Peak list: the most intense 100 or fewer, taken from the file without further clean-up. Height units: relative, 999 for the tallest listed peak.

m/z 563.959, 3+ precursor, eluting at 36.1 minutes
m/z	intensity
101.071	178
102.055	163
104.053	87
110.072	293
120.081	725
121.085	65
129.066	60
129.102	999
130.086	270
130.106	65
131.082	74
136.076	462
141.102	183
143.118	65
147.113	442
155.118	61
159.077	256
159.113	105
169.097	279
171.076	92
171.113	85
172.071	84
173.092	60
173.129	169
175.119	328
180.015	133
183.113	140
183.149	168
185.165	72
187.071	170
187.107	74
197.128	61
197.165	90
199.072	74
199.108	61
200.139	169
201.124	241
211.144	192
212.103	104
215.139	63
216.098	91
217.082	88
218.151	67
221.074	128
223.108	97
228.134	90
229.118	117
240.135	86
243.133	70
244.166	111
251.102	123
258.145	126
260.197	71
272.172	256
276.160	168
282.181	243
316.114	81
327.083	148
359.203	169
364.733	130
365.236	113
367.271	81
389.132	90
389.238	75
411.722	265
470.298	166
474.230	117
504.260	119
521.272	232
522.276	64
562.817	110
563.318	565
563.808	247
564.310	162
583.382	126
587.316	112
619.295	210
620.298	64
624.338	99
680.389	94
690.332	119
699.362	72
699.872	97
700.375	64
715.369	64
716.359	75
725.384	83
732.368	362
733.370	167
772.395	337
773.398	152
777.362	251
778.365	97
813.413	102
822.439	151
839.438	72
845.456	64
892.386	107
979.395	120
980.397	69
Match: KIEVLNTDSADDIEK
P(correct): 99%
Runners-up: n/a
PTMs: none
Chemical formula: C71H120N18O29
Monoisotopic mass: 1688.8469 Da
Explained intensity: 23%
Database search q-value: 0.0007
Protein match: DEAD-box helicase Dbp80 (Dbp80, O61305)
Protein positions: 443-457
Species: Drosophila melanogaster
Precursor neutral mass: 1688.855 Da
Peaks accounted for: 102.055 imm. E; 129.102 y1-H2O+; 130.086 y1-NH3+; 130.106 y1-H2O+ iso1; 147.113 y1+; 258.145 y2-H2O+; 276.160 y2+; 389.238 y3+; 470.298 b4+; 504.260 y4+; 583.382 b5+; 619.295 y5+; 620.298 y5+ iso1; 680.389 b6-NH3+; 690.332 y6+; 777.362 y7+; 778.365 y7+ iso1; 892.386 y8+
Another precursor seems to contribute: APLIPNPNYK, charge 2, m/z 563.82; its peaks: 169.097 b2+; 282.181 b3+; 521.272 y4+; 732.368 y6+; 845.456 y7+

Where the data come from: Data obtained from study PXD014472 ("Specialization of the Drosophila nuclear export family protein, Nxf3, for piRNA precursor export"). Source species: Drosophila melanogaster. The sample: strain: w1118; material: ovary; genotype: wild type (control); time: 3-5 days old; treatment: Nxf3 immunoprecipitation; extract: anti-Nxf3 immunoprecipitate, on-bead trypsin digest. Proteolytic enzyme: trypsin. Instrument: Q Exactive HF, HCD.